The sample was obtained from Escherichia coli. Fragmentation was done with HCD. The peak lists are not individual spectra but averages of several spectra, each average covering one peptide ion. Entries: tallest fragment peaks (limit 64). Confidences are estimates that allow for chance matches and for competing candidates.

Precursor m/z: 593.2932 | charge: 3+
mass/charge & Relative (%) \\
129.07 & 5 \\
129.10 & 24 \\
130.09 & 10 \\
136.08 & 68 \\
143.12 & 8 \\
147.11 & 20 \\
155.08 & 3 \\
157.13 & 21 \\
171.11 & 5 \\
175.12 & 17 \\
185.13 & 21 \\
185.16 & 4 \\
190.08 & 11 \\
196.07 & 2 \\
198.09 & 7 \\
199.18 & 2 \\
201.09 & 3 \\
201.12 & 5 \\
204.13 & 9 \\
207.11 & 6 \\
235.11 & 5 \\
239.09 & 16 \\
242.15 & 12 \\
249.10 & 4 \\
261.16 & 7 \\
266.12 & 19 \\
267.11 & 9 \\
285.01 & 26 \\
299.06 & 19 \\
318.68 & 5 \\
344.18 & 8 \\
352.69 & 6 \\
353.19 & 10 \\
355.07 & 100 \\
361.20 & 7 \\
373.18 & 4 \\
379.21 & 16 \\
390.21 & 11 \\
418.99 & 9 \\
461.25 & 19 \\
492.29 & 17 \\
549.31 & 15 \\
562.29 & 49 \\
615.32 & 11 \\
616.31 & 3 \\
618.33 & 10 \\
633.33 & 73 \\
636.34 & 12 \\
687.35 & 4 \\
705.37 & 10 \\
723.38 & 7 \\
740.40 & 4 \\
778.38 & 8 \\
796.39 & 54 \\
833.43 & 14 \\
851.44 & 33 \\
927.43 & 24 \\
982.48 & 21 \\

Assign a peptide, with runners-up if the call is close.
HQIIGSSQMYATAQSR
Match probability: 0.99

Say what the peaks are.
* 175.12 = y1
* 390.21 = y3
* 461.25 = y4
* 562.29 = y5
* 633.33 = y6
* 796.39 = y7
* 927.43 = y8
* 266.12 = b2
* 379.21 = b3
* 492.29 = b4
* 549.31 = b5
* 636.34 = b6
* 318.68 = b6^2+
* 723.38 = b7
* 851.44 = b8
* 982.48 = b9
* 373.18 = y3-NH3
* 615.32 = y6-H2O
* 778.38 = y7-H2O
* 249.10 = b2-NH3
* 361.20 = b3-H2O
* 618.33 = b6-H2O
* 705.37 = b7-H2O
* 353.19 = b7-H2O^2+
* 833.43 = b8-H2O
* 143.12 = int IG-CO
* 171.11 = int IG
* 207.11 = int YA-CO
* 235.11 = int YA
* 242.15 = int QI
* 136.08 = immonium Y
* 616.31 = y6-H2O M+1

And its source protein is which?
UPF0339 protein YegP (yegP, P76402), residues 75 to 90.